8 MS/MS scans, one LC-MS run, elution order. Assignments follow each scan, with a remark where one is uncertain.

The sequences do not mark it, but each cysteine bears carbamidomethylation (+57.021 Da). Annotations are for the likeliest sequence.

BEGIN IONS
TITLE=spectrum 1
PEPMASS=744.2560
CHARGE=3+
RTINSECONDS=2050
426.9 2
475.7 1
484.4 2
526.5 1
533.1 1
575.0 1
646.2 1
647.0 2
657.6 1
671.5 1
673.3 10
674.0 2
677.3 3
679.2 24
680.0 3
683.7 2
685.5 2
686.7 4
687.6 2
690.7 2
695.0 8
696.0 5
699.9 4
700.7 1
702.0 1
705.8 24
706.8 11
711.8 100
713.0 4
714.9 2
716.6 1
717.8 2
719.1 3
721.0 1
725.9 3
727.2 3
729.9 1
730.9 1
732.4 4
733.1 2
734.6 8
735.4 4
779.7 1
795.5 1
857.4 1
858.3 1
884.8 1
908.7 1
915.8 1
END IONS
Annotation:
- 673.3: y(17)-H3PO4+++
- 711.8: precursor-H3PO4+++
Interpretation: DS[Phospho]GHEESDQTDS[Phospho]EHDVQR
How sure: 0.55
Next best: DSGHEESDQT[Phospho]DS[Phospho]EHDVQR, probability 0.20; DSGHEES[Phospho]DQTDS[Phospho]EHDVQR, probability 0.10
Protein match: Protocadherin-19 (Pcdh19, Q80TF3); Residues: 906-923

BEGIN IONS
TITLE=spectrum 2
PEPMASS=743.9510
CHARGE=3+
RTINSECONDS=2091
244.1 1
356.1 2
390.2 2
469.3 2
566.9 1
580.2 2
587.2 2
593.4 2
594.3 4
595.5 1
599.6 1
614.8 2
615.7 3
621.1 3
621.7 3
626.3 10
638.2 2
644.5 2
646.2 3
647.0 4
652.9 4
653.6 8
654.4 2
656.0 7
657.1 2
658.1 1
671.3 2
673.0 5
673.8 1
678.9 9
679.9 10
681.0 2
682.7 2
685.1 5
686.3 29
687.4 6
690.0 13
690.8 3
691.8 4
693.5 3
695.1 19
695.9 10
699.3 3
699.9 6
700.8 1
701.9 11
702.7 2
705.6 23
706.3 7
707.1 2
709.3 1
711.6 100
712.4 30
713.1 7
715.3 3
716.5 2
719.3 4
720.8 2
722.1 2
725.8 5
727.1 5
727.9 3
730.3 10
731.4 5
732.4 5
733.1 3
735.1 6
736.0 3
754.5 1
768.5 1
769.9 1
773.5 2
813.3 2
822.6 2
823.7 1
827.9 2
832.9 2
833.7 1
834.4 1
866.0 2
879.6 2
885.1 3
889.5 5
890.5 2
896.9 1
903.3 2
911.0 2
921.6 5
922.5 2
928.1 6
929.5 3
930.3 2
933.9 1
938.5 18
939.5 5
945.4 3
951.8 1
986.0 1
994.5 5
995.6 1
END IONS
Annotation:
- 390.2: y(3) +TNR
- 730.3: y(6) +PQD
- 712.4: y(6)-H2O
- 690.0: y(12)-H3PO4++
- 701.9: b(12)-H3PO4++
- 653.6: b(17)-H3PO4+++ or y(16)-H3PO4+++
- 686.3: y(16)+++ or b(17)+++
- 711.6: precursor-H3PO4+++
- 731.4: y(6) 13C
Interpretation: SSHCDS[Phospho]PPRSQT[Phospho]PQDTNR
How sure: 0.25
Next best: SSHCDS[Phospho]PPRS[Phospho]QTPQDTNR, probability 0.20; S[Phospho]SHCDS[Phospho]PPRSQTPQDTNR, probability 0.10; SS[Phospho]HCDS[Phospho]PPRSQTPQDTNR, probability 0.05

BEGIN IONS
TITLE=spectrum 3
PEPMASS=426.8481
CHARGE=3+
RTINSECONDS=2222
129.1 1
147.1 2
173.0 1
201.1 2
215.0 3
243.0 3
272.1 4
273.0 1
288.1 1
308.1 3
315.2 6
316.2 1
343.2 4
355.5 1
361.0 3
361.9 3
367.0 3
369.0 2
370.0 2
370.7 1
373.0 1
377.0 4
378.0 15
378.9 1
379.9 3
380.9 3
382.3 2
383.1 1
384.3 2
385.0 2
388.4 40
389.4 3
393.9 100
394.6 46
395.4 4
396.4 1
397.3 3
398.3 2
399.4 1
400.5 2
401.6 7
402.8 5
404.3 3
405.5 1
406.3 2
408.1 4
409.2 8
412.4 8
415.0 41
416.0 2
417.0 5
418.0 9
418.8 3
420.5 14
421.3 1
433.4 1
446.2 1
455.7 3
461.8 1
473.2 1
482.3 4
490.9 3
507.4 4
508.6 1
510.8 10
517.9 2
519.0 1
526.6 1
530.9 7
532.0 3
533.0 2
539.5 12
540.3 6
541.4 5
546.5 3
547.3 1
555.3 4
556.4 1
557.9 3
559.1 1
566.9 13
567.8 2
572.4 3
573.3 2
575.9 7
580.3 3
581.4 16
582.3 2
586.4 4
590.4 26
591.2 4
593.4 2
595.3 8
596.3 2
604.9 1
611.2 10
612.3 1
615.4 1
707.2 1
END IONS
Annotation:
- 378.0: y(3) +CAK
- 539.5: y(9)++
- 566.9: b(10)++
- 595.3: y(10)-H2O++
- 378.9: y(3) 13C
Interpretation: AEDSATYYCAK
How sure: 0.90
Next best: none in contention
Precursor error: -0.7 ppm; Share of listed intensity explained: 8%; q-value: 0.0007; Protein match: VH coding region (A2NU21); Residues: 108-118

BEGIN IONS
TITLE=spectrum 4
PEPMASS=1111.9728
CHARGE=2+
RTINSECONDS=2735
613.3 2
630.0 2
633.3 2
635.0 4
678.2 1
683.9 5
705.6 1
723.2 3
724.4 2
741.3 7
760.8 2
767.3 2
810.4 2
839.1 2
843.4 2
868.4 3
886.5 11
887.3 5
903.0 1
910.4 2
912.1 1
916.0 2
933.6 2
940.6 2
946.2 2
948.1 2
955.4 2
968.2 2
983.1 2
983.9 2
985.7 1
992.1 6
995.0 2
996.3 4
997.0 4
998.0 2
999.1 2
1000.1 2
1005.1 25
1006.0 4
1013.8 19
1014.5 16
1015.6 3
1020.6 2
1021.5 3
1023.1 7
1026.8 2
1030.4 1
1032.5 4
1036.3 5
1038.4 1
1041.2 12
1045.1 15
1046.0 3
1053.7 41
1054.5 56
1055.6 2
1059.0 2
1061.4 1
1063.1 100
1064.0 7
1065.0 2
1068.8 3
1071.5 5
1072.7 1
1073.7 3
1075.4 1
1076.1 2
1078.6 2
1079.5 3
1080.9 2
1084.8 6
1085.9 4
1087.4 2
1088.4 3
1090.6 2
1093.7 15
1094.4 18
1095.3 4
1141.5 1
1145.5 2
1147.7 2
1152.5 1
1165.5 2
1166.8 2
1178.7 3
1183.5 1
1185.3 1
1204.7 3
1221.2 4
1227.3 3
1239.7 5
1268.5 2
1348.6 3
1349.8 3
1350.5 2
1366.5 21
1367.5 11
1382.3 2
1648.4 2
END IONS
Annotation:
- 886.5: y(8)
- 1053.7: y(9) +S[Phospho]
- 1366.5: y(12) +PSE
- 683.9: y(12)++
- 1054.5: y(19)++
- 1041.2: b(10)
- 955.4: y(9)-H3PO4
- 1348.6: y(12)-H2O
- 1063.1: precursor-H3PO4++
- 887.3: y(8) 13C
- 1349.8: y(12)-H2O 13C
- 1367.5: y(12) 13C
Interpretation: DTASLS[Phospho]TTPSES[Phospho]PRAQATSR
How sure: 0.35
Next best: DTASLSTT[Phospho]PSES[Phospho]PRAQATSR, probability 0.25; DTAS[Phospho]LSTTPSES[Phospho]PRAQATSR, probability 0.15

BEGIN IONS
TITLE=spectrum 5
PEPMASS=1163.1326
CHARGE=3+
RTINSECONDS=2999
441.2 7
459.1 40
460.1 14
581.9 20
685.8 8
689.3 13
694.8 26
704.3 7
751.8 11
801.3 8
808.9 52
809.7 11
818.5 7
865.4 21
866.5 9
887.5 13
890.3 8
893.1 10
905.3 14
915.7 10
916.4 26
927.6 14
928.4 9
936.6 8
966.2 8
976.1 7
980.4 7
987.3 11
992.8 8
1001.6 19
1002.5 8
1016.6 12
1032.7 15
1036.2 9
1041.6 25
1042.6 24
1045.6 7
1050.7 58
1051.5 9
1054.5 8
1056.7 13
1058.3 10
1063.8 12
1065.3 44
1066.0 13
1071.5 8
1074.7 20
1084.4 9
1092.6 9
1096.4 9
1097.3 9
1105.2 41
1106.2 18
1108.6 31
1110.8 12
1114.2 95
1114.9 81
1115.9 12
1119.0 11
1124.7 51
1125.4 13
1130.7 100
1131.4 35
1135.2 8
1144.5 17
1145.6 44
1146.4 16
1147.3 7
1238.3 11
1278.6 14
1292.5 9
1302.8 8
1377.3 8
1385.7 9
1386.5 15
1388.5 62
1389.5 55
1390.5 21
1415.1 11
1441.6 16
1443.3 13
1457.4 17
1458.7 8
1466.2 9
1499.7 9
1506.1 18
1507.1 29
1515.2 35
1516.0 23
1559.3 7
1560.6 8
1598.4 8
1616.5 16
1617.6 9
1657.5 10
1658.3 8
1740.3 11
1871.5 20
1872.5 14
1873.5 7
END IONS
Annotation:
- 459.1: y(4)
- 689.3: y(6) +TE
- 818.5: y(7) +E
- 905.3: y(8) +S
- 1065.3: y(9) +C
- 581.9: y(10)++ +P
- 1388.5: y(12) +PE
- 694.8: y(12)++
- 751.8: y(13)++ +N
- 1616.5: y(15) +GG
- 808.9: y(15)++
- 865.4: y(16)++ +L
- 980.4: y(18)++ +ET
- 1108.6: y(21)++ +GKA
- 1385.7: y(25)++
- 1443.3: y(26)++ +D
- 1058.3: y(29)+++ +GTE
- 1457.4: b(13)
- 1657.5: b(15) +AE
- 1871.5: b(17) +TL
- 936.6: b(17)++
- 1050.7: b(20)++ +GGN
- 1515.2: b(28)++
- 441.2: y(4)-H2O
- 801.3: y(7)-NH3
- 1144.5: y(10)-H2O
- 1377.3: y(25)-NH3++
- 887.5: b(17)-H3PO4++
- 1001.6: b(20)-H3PO4++
- 1114.2: b(22)-H3PO4++
- 1441.6: b(27)-H2O++
- 1466.2: b(28)-H3PO4++
- 1506.1: b(28)-H2O++
- 915.7: y(17)++ or b(18)-H3PO4++
- 1130.7: precursor-H3PO4+++
- 460.1: y(4) 13C
- 1389.5: y(12) 13C
- 1617.6: y(15) 13C
- 1658.3: b(15) 13C
- 1872.5: b(17) 13C
Interpretation: AEDGTEDS[Phospho]EEEGKAETLGGNPEPCSETEPSQK
How sure: 0.95
Next best: none in contention
Precursor error: -0.5 ppm; Share of listed intensity explained: 52%; Protein match: Inactive tyrosine-protein kinase PEAK1 (Peak1, Q69Z38); Residues: 1403-1434

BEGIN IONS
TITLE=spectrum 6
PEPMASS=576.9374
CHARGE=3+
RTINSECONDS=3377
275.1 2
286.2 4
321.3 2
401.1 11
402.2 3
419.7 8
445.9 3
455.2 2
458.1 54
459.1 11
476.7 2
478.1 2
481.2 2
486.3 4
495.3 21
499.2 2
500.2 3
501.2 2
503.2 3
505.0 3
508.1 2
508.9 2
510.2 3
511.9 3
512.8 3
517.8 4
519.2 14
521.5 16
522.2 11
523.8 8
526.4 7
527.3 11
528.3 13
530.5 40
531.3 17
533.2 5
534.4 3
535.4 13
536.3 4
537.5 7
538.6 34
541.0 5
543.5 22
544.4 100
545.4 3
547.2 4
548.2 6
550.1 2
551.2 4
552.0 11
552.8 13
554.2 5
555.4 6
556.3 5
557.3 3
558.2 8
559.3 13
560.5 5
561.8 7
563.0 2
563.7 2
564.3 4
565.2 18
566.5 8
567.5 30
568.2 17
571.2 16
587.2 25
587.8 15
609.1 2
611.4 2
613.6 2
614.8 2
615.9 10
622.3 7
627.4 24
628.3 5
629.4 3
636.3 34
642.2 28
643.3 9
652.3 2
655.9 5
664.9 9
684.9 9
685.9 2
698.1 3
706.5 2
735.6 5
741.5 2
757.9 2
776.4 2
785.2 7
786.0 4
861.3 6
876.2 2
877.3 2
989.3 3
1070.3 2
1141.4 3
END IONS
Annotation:
- 401.1: y(3) +PER
- 458.1: y(4) +G
- 571.2: y(5) +L
- 642.2: y(6) +A
- 741.5: y(7) +V
- 419.7: y(8)++ +P
- 503.2: y(9)++ +S[Phospho]
- 508.1: b(4)
- 609.1: b(5) +T
- 636.3: b(11)++
- 664.9: b(12)++ +G
- 989.3: b(9)-H3PO4
- 535.4: b(9)-H2O++
- 530.5: b(10)-H3PO4++
- 587.2: b(11)-H3PO4++
- 627.4: b(11)-H2O++
- 615.9: b(12)-H3PO4++
- 544.4: precursor-H3PO4+++
- 402.2: y(3) 13C
- 459.1: y(4) 13C
- 643.3: y(6) 13C
Interpretation: QEHLTDS[Phospho]PVALGPER
How sure: 0.99
Next best: none in contention
Precursor error: +1.4 ppm; Share of listed intensity explained: 44%; Protein match: DENN domain-containing protein 5B (Dennd5b, A2RSQ0); Residues: 816-830

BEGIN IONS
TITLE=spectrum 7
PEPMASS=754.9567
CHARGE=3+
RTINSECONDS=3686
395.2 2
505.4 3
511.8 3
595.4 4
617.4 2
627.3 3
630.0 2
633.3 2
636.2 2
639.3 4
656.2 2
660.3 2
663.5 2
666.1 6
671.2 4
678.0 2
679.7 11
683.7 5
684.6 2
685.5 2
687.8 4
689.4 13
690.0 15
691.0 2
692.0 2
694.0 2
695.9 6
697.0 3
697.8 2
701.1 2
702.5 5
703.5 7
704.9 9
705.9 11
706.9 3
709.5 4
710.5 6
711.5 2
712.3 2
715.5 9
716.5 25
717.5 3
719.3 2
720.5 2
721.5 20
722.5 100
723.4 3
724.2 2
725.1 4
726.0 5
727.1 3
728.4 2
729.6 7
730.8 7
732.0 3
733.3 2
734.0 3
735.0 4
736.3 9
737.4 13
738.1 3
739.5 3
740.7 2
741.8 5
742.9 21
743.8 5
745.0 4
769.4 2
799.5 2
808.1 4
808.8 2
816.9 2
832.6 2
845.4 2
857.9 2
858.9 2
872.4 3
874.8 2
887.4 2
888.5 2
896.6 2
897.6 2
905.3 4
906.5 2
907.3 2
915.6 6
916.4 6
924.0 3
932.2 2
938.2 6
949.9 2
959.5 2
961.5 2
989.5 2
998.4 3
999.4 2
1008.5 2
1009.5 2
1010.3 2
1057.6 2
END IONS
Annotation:
- 679.7: y(11)++
- 736.3: y(12)++ +L
- 722.5: precursor-H3PO4+++
Interpretation: GDM[Oxidation]ISQSGLSNS[Phospho]TES[Phospho]LDSMK
How sure: 0.20
Next best: GDM[Oxidation]ISQSGLSNS[Phospho]TESLDS[Phospho]MK, probability 0.15; GDM[Oxidation]ISQSGLS[Phospho]NSTES[Phospho]LDSMK, probability 0.15; GDM[Oxidation]ISQSGLS[Phospho]NSTESLDS[Phospho]MK, probability 0.10

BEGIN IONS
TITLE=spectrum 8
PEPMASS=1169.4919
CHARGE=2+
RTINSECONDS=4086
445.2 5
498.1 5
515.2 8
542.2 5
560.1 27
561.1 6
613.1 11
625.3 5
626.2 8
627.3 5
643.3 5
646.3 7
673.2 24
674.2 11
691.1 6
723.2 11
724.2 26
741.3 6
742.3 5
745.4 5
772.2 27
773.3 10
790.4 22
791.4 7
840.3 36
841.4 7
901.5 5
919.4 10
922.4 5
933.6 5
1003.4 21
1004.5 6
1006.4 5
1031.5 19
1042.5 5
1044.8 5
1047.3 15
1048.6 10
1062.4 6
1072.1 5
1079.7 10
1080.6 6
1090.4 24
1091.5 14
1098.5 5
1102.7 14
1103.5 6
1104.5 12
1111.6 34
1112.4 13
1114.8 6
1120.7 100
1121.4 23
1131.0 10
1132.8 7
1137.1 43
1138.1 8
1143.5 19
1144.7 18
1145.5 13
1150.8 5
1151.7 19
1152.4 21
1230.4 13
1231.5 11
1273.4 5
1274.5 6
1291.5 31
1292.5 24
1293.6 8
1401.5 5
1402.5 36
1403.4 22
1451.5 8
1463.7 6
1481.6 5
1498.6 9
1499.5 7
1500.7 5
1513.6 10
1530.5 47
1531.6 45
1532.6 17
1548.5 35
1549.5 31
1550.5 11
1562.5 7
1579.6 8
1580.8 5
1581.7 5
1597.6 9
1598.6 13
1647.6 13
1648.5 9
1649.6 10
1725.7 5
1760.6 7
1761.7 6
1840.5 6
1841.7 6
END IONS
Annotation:
- 498.1: y(4)
- 613.1: y(5) +D
- 741.3: y(6) +Q
- 840.3: y(7) +V
- 1003.4: y(8) +Y
- 1090.4: y(9) +S
- 1291.5: y(11) +NS
- 646.3: y(11)++
- 1548.5: y(13) +EQ
- 1647.6: y(14) +V
- 1031.5: y(18)++
- 691.1: b(6)
- 790.4: b(7) +V
- 919.4: b(8) +E
- 1047.3: b(9) +Q
- 1498.6: b(13)
- 1597.6: b(14) +V
- 1725.7: b(15) +Q
- 515.2: y(5)-H3PO4
- 643.3: y(6)-H3PO4
- 723.2: y(6)-H2O
- 724.2: y(6)-NH3
- 742.3: y(7)-H3PO4
- 1273.4: y(11)-H2O
- 1274.5: y(11)-NH3
- 1401.5: y(12)-H2O
- 1402.5: y(12)-NH3
- 445.2: b(4)-H2O
- 560.1: b(5)-H2O
- 673.2: b(6)-H2O
- 772.2: b(7)-H2O
- 901.5: b(8)-H2O
- 1143.5: b(10)-H2O
- 1481.6: b(13)-NH3
- 1579.6: b(14)-H2O
- 1120.7: precursor-H3PO4++
- 561.1: b(5)-H2O 13C
- 674.2: b(6)-H2O 13C
- 773.3: b(7)-H2O 13C
- 791.4: b(7) 13C
- 841.4: y(7) 13C
- 1004.5: y(8) 13C
- 1091.5: y(9) 13C
- 1292.5: y(11) 13C
- 1403.4: y(12)-NH3 13C
- 1499.5: b(13) 13C
- 1549.5: y(13) 13C
- 1648.5: y(14) 13C
Interpretation: EFGEDLVEQNSSYVQDS[Phospho]PSK
How sure: 0.85
Next best: EFGEDLVEQNSSYVQDSPS[Phospho]K, probability 0.10
Precursor error: +0.3 ppm; Share of listed intensity explained: 56%; Protein match: mRNA cap guanine-N(7) methyltransferase (Rnmt, Q9D0L8); Residues: 48-67

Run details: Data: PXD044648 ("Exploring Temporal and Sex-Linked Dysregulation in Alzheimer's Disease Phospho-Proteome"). Sampled organism(s): Mus musculus. Sample conditions: material: hippocampus; time: 9 months of age; extract: TiO2-enriched phosphopeptides. Digestion of the proteins employed trypsin. Instrument and fragmentation method: LTQ Orbitrap Elite, CID. The fragment scans are low resolution (about ±0.5 m/z).